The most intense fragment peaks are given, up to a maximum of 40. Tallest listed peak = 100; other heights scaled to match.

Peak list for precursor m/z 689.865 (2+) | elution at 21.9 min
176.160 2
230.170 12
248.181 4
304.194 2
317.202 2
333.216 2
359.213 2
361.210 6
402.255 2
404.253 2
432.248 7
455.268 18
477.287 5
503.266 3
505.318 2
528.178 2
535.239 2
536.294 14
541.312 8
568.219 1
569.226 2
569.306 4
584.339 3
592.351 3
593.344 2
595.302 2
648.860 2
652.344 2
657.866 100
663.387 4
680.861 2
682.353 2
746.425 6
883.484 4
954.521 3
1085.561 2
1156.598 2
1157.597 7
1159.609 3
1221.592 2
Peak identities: 505.318 = y2 +K[+229.1629]E | 592.351 = y3 +S | 663.387 = y4 +A | 361.210 = b1 +[+229.1629]-M | 432.248 = b2 +A | 569.306 = b3 +H | 746.425 = y5-CH4SO | 883.484 = y6-CH4SO | 954.521 = y7-CH4SO | 652.344 = b4-CH4SO | 333.216 = a1 | 404.253 = a2 | 541.312 = a3 | 657.866 = prec-CH4SO²⁺ | 680.861 = prec-H2O²⁺ | 230.170 = intact tag
Peptide: [+229.1629]-MAHM[+15.9949]ASK[+229.1629]E (0.90)
PTMs: a TMT 6/10/11-plex tag on the N-terminus, oxidation on M4 and a TMT 6/10/11-plex tag on K7
Theoretical neutral mass: 1377.7150 Da
Share of listed intensity explained: 66%
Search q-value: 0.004
From protein: Glyceraldehyde-3-phosphate dehydrogenase (GAPDH, P04406)
Species: Homo sapiens
Specificity: one end was not made by the enzyme
Residues the ladder does not order: K7-E8

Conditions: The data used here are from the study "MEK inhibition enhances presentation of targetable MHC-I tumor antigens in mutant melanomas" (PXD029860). Organism(s): Homo sapiens. Sample details: strain: SK-MEL-5; material: melanoma cells. For digestion, trypsin was used. Setup: Orbitrap Exploris 480, HCD.